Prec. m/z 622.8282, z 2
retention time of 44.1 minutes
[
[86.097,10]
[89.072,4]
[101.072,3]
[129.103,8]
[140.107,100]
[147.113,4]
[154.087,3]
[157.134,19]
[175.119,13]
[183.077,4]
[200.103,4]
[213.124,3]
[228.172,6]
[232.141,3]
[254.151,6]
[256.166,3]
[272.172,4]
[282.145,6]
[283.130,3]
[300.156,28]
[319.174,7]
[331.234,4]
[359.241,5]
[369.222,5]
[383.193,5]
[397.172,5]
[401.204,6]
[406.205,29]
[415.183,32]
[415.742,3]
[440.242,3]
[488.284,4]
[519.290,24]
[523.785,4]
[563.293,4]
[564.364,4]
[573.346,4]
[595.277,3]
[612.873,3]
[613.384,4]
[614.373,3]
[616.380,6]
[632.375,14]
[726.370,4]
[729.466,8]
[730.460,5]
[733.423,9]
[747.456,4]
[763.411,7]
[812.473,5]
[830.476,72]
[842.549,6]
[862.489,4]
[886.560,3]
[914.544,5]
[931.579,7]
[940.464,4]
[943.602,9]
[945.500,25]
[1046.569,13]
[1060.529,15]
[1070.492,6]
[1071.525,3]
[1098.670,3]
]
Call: K(+56.03)DDPTLLSSGR 45% / (+56.03)-KDDPTLLSSGR 45%
The peaks do not settle the modification site.
Protein: Protein-L-isoaspartate(D-aspartate) O-methyltransferase (PCMT1, P22061)
Position in protein: 125-135
Species: Homo sapiens
Measured neutral mass: 1243.642 Da
Ion assignments for the first candidate: 175.119 -> y1, 232.141 -> y2, 319.174 -> y3, 406.205 -> y4, 519.290 -> y5, 632.375 -> y6, 733.423 -> y7, 830.476 -> y8, 415.742 -> y8^2, 945.500 -> y9, 1060.529 -> y10, 300.156 -> b2, 415.183 -> b3, 726.370 -> b6, 812.473 -> y8-H2O, 282.145 -> b2-H2O, 283.130 -> b2-NH3, 397.172 -> b3-H2O, 595.277 -> b5-H2O, 157.134 -> a1, 86.097 -> L/I immonium

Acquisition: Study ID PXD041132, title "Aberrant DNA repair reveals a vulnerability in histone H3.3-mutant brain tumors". The sample originates from Homo sapiens. Experimental condition: strain: U2OS; material: cells (histone gel bands from total extract). Digest: trypsin. Instrument: Q Exactive HF (fragmentation by HCD).